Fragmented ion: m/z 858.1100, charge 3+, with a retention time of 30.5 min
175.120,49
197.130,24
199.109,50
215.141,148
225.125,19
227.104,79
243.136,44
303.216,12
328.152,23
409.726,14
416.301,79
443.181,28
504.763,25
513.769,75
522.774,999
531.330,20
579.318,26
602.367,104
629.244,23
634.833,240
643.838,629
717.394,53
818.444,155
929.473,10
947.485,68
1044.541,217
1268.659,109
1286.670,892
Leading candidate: [Carbamyl]-VPVDKNDVGYRELPETDADLKR
Posterior probability: 99%
Mods: carbamylation on the N-terminus; Molecular formula: C110H178N32O39; Error: +5.9 ppm; Intensity explained: 99%; Bonds covered: 11 of 21; Source protein: Histone PARylation factor 1 (HPF1, Q9NWY4); Location: 229-250; Neutral mass: 2571.308 Da; Order not shown by the fragments: V1-R11
Interpreted peaks: y9(2+) 522.774, b11 1286.670, b11(2+) 643.838, b11-H2O(2+) 634.833, y9 1044.541, y7 818.444, internal EL-CO 215.141, b11-H2O 1268.659, y5 602.367, y3 416.301, internal PE 227.104, y9-H2O(2+) 513.769, y8 947.485, y6 717.394, internal PE-CO 199.109, y1 175.120, internal EL 243.136, internal PETD 443.181, y10(2+) 579.318, internal PV 197.130, internal PET 328.152, internal PETDAD 629.244, y4 531.330, internal EL-H2O 225.125, y7(2+) 409.726, y2 303.216, y8-H2O 929.473

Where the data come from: The sample analysed here came from Homo sapiens. Fragmentation method: HCD.